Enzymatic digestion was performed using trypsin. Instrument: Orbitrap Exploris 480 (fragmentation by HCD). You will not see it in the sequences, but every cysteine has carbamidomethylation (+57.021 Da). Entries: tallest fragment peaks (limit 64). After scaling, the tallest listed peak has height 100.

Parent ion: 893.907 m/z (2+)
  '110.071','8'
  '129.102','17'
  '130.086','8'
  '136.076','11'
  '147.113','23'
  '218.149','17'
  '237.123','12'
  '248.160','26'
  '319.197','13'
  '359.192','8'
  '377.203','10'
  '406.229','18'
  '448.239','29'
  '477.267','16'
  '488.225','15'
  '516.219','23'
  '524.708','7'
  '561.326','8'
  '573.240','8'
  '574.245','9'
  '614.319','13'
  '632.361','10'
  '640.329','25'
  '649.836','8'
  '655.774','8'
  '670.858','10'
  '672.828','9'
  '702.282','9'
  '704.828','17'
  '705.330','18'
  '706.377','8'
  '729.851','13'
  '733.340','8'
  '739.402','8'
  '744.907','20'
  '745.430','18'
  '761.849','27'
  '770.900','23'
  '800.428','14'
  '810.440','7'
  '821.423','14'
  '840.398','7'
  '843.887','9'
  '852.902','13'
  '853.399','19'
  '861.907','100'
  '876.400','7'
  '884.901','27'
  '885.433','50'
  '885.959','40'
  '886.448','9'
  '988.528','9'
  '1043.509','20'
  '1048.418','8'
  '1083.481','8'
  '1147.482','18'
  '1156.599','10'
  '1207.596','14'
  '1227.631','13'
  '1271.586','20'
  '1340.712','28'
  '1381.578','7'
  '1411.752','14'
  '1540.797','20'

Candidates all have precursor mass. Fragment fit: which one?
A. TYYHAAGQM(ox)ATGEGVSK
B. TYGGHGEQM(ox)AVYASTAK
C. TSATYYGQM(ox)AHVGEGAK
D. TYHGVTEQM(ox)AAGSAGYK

Best fit: B

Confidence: secure
Ions assigned:
110.07: immonium H
129.10: y(1)-H2O
130.09: y(1)-NH3
136.08: immonium Y
147.11: y(1)
218.15: y(2)
237.12: a(2)
319.20: y(3)
406.23: y(4)
477.27: y(5)
488.23: a(5)
516.22: b(5)
524.71: b(10)^2
573.24: b(6)
574.25: b(11)^2
640.33: y(6)
655.77: b(12)^2
672.83: y(13)-CH4SO^2
702.28: b(7)
704.83: y(13)^2
705.33: y(13)^2 iso1
729.85: y(15)-CH4SO^2
733.34: y(14)^2
739.40: y(7)
761.85: y(15)^2
810.44: y(8)
861.91: prec-CH4SO^2
884.90: prec-H2O^2
1048.42: b(10)
1083.48: b(11)-CH4SO
1147.48: b(11)
1207.60: y(12)-CH4SO
1271.59: y(12)
1381.58: b(13)
Another precursor seems to contribute: VAETRKDQDIAIAETK, 2+, precursor 894.48. Ions: y(2) 248.16, y(3) 377.20, y(4) 448.24, y(5) 561.33, y(6) 632.36, b(7) 800.43, y(9) 988.53, b(9) 1043.51, b(10) 1156.60, b(11) 1227.63, b(12) 1340.71, b(13) 1411.75, b(14) 1540.80